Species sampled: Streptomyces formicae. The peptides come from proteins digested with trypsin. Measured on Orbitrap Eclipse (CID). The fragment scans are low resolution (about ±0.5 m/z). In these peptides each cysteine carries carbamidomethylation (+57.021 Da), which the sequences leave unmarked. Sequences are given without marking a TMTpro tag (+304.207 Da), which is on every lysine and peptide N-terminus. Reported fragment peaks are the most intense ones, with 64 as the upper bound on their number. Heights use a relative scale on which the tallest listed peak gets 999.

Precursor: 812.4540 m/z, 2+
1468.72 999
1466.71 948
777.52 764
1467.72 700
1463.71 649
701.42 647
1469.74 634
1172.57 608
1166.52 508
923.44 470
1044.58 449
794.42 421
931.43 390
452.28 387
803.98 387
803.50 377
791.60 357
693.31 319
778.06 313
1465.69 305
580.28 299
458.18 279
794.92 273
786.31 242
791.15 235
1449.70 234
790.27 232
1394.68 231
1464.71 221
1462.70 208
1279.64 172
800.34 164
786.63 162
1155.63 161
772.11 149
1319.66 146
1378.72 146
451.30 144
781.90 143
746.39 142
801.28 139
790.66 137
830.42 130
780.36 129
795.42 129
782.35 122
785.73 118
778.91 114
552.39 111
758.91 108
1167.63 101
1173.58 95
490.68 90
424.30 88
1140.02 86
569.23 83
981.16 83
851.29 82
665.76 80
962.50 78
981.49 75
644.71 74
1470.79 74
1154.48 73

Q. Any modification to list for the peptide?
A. No, none to report.

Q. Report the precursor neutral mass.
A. First m/z − 1.00728, then × 2: 1622.893 Da.

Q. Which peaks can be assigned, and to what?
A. y7 (701.42), y11 (1172.57), b8 (1166.52), b5 (923.44), y10 (1044.58), b4 (794.42), y9 (931.43), b1 (452.28), precursor-H2O^2 (803.50), b3 (693.31), b2 (580.28), y4 (458.18), b11 (1449.70), b9 (1279.64), b10 (1378.72), y8 (830.42), a2 (552.39), b8+i (1167.63), y11+i (1173.58), a1 (424.30), y5-H2O (569.23), b6-H2O (962.50), y11-H2O (1154.48)

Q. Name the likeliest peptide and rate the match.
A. FQLTEGGELVAR - high